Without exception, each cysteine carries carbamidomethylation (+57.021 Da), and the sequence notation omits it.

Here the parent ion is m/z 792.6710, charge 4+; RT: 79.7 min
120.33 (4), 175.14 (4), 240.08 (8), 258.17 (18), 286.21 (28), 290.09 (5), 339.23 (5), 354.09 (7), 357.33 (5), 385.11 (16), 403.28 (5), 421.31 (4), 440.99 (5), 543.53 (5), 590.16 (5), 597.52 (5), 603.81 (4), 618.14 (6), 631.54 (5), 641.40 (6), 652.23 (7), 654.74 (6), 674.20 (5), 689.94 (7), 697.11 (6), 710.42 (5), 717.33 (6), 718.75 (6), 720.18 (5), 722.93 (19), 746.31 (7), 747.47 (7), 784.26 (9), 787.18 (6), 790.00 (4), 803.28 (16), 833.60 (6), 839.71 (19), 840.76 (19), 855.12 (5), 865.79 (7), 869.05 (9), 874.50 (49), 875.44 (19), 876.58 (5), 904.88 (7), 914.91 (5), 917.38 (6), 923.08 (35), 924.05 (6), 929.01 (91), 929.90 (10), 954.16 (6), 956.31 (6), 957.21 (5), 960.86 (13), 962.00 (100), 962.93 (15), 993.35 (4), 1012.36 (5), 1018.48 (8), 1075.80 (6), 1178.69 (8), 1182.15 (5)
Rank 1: not identified
Measured neutral mass: 3166.655 Da

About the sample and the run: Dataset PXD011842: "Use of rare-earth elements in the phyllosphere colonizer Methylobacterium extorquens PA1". Sample organism: Methylorubrum extorquens PA1. Digestion protease: trypsin. Instrument and fragmentation method: Orbitrap Fusion, HCD. Fragment tolerance: 0.5 m/z.